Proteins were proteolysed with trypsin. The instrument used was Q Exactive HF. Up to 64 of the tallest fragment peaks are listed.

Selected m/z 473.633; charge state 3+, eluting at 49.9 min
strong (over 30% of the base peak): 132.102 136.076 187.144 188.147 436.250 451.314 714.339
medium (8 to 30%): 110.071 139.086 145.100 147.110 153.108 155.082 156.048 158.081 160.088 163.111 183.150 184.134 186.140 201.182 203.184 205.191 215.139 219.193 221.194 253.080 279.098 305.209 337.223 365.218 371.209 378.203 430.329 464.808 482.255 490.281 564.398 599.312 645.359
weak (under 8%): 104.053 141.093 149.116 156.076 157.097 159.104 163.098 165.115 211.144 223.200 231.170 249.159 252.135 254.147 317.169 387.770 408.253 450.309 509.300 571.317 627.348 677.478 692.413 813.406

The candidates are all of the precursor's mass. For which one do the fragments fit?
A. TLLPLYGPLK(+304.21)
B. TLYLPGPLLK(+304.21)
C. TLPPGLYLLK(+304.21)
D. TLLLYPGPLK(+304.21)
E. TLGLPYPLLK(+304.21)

It is B, TLYLPGPLLK(+304.21).

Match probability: 0.99
Assignments:
136.076	imm. Y
187.144	a2
215.139	b2
252.135	int(PGP)
305.209	whole tag
365.218	int(LPGP)
378.203	b3
387.770	y4²⁺
451.314	y1
464.808	y6²⁺
564.398	y2
627.348	b6-H2O
645.359	b6
677.478	y3